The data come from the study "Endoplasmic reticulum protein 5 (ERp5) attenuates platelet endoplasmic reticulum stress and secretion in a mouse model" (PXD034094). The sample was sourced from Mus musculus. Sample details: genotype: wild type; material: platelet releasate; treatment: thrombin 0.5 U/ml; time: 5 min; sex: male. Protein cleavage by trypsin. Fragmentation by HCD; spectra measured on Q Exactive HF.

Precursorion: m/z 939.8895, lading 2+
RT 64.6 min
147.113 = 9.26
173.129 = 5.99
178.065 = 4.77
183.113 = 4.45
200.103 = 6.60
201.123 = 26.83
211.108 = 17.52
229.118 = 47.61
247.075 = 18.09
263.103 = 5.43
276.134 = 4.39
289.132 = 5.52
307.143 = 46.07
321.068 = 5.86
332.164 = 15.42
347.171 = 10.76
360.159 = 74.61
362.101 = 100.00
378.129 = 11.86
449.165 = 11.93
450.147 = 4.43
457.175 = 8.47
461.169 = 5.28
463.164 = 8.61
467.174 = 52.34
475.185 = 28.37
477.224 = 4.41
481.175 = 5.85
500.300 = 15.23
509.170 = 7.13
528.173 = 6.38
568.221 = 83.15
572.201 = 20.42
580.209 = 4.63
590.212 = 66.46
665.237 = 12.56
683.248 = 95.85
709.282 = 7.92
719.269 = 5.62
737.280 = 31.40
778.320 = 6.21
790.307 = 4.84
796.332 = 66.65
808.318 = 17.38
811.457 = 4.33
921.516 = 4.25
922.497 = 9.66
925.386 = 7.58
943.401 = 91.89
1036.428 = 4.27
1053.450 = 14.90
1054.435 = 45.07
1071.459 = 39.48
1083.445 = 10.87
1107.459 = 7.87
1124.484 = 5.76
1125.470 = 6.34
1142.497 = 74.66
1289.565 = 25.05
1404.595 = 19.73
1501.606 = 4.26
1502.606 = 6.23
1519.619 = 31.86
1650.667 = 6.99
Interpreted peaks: 147.11 is y1; 307.14 is y2; 467.17 is y3; 568.22 is y4; 683.25 is y5; 796.33 is y6; 943.40 is y7; 1071.46 is y8; 1142.50 is y9; 1289.57 is y10; 1404.60 is y11; 1519.62 is y12; 1650.67 is y13; 229.12 is b2; 360.16 is b3; 475.19 is b4; 590.21 is b5; 737.28 is b6; 808.32 is b7; 1083.45 is b9; 289.13 is y2-H2O; 449.17 is y3-H2O; 450.15 is y3-NH3; 665.24 is y5-H2O; 778.32 is y6-H2O; 925.39 is y7-H2O; 1053.45 is y8-H2O; 1054.44 is y8-NH3; 1124.48 is y9-H2O; 1125.47 is y9-NH3; 1501.61 is y12-H2O; 211.11 is b2-H2O; 457.18 is b4-H2O; 572.20 is b5-H2O; 719.27 is b6-H2O; 790.31 is b7-H2O; 201.12 is a2; 332.16 is a3; 709.28 is a6; 200.10 is internal AQ; 247.08 is internal MD; 263.10 is internal DF; 276.13 is internal QF; 321.07 is internal C(cam)C(cam); 347.17 is internal FAQ; 362.10 is internal MDD; 378.13 is internal DDF; 461.17 is internal VMDD; 509.17 is internal MDDF; 1502.61 is y12-H2O iso1
Ranking: {"(fo)-TVMDDFAQFLDTC(cam)C(cam)K": "80%", "T(fo)VMDDFAQFLDTC(cam)C(cam)K": "10%"}
These differ only in where the modification sits.